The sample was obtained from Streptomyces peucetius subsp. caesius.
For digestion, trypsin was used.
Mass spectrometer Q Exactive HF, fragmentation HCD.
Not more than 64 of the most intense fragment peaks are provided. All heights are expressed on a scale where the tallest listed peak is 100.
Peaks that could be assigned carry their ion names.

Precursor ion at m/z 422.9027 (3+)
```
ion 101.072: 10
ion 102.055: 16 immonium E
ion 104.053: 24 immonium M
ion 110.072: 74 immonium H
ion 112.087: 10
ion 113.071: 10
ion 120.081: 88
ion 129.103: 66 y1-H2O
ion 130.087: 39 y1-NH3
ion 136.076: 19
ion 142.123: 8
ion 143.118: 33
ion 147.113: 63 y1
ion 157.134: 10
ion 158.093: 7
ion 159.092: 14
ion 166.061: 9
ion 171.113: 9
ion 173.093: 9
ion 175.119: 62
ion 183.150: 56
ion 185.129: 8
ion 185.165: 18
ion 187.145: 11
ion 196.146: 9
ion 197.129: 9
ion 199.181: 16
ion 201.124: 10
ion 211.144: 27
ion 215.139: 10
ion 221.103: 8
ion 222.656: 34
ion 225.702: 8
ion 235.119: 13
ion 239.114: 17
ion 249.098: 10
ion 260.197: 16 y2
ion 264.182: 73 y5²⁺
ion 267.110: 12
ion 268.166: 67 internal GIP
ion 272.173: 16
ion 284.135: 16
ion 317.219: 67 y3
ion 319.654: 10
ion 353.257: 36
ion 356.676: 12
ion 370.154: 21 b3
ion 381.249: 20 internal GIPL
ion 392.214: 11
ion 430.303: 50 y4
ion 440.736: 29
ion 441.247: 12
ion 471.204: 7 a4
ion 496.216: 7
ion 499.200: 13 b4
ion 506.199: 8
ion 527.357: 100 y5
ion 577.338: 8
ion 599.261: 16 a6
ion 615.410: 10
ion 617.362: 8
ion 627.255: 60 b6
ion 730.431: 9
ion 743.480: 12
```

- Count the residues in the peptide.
  Number of residues: 12.

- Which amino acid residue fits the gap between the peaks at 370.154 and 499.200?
  The gap is 129.046, which matches glutamate (E), residue mass 129.043.

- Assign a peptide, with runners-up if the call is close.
  MTHEAGIPLGLK (firm)

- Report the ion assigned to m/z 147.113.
  That's y1 at m/z 147.113, in other words the last residue (K), charge 1+.